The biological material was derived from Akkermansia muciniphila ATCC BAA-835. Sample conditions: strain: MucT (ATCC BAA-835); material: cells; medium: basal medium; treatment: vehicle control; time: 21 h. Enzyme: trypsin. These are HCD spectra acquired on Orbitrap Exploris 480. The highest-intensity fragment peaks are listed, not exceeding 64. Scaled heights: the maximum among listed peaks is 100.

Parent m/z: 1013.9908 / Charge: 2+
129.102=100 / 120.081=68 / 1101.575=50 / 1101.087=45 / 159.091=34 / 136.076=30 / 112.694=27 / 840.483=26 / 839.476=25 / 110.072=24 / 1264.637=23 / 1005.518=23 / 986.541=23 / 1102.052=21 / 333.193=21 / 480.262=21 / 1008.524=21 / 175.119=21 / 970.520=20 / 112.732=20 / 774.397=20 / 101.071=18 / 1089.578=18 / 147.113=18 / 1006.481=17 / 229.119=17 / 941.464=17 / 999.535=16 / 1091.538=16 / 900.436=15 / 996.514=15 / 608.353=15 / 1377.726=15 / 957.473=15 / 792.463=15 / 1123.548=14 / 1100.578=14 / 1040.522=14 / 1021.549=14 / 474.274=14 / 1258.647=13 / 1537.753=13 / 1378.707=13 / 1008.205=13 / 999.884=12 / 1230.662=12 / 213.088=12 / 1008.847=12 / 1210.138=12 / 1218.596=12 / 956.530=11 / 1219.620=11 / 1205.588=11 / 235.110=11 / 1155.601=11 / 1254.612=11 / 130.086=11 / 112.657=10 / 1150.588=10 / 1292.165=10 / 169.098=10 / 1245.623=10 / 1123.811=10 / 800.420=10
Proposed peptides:
1) LDFNGCLNENDALKFWK (confident, 99%)
PTMs: none; Calculated mass: 2025.9618 Da; Mass error: +2.6 ppm; Share of listed intensity explained: 31%; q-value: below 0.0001; Protein: Enolase C-terminal domain-containing protein (Amuc_1816, B2UN23); Location: 147-163; Protein's organism: Akkermansia muciniphila
Interpreted peaks: 147.113 = y1; 333.193 = y2; 480.262 = y3; 608.353 = y4; 1021.549 = y8; 1150.588 = y9; 1264.637 = y10; 1377.726 = y11; 1537.753 = y13; 229.119 = b2; 129.102 = y1-H2O; 130.086 = y1-NH3; 120.081 = imm F; 159.091 = imm W